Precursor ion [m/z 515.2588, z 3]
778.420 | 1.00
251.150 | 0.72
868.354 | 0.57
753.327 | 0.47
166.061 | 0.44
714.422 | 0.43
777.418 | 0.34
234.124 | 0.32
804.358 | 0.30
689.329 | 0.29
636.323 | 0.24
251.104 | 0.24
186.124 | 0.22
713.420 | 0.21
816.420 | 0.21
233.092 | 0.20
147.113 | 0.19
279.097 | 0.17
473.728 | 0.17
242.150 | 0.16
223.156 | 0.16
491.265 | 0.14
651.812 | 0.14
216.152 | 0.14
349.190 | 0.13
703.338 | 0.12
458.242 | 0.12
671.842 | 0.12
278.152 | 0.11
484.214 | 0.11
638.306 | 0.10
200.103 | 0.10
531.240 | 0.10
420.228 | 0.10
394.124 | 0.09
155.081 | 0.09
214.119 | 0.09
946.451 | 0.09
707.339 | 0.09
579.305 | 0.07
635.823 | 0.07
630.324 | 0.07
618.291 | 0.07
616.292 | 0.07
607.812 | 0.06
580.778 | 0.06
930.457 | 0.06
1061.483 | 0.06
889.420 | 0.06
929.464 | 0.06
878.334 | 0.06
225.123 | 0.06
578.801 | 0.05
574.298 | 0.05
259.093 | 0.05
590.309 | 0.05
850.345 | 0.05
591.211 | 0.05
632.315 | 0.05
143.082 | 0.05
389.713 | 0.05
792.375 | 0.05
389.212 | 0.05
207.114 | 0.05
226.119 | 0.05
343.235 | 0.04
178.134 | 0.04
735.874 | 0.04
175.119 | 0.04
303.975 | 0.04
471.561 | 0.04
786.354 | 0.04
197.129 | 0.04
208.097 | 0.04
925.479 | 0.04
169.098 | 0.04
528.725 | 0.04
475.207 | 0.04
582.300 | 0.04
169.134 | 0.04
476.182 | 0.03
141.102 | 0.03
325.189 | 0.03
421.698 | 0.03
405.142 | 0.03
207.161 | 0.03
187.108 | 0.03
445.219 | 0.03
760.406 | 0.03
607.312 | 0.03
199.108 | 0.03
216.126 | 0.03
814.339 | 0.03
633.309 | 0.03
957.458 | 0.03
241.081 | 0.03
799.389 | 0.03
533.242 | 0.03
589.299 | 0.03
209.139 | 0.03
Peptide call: LQAAVDGPSDK(cam)KEE, 20%; or LQAAVDGPSDKK(cam)EE, 20%
Fragment assignments for the leading candidate:
590.309,y4
792.375,y6
889.420,y7
445.219,y7 2+
946.451,y8
473.728,y8 2+
1061.483,y9
531.240,y9 2+
580.778,y10 2+
616.292,y11 2+
651.812,y12 2+
242.150,b2
259.093,y2-H2O
707.339,y13-NH3 2+
225.123,b2-NH3
638.306,b7-NH3

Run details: The sample is from Bos taurus. Experimental condition: material: testes parenchyma. The enzyme used for digestion was trypsin. The instrument in this experiment was Q Exactive; ions were fragmented by HCD.